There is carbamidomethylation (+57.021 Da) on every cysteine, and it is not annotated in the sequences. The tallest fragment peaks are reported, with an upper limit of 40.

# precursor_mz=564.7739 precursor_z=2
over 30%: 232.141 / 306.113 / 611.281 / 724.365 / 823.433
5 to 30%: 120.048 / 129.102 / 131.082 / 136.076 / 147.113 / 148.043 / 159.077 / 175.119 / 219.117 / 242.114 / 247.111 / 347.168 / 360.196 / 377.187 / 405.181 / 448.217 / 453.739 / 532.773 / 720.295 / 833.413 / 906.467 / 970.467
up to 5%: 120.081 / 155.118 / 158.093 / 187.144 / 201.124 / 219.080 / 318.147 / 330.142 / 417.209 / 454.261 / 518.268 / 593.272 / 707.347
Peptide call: SAM(+15.99)VLYTDGR
Certainty: 0.99
Mods: oxidation on M3 | Molecular formula: C47H77N13O17S | Precursor mass error: +4.5 ppm | Bonds covered: 8 of 9 | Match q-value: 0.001 | Precursor neutral mass: 1127.533 Da
Matched peaks:
mz,ion
131.082,a2
136.076,imm(Y)
158.093,y1-NH3
159.077,b2
175.119,y1
219.080,AM(+15.99) internal
219.117,M(+15.99)V-CO internal
232.141,y2
242.114,b3-CH4SO
247.111,M(+15.99)V internal
306.113,b3
318.147,AM(+15.99)V internal
330.142,y3-NH3
347.168,y3
360.196,M(+15.99)VL internal
377.187,a4
405.181,b4
448.217,y4
518.268,b5
532.773,parent-CH4SO^2+
593.272,y5-H2O
611.281,y5
724.365,y6
823.433,y7
906.467,y8-CH4SO
970.467,y8

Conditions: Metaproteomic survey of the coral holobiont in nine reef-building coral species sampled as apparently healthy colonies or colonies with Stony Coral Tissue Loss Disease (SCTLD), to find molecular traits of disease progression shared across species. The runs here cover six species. Sample conditions: organism: Colpophyllia natans; material: coral nubbin (tissue with skeleton). Enzymatic digestion was performed using trypsin. What were the spectra measured on? Orbitrap Fusion Lumos.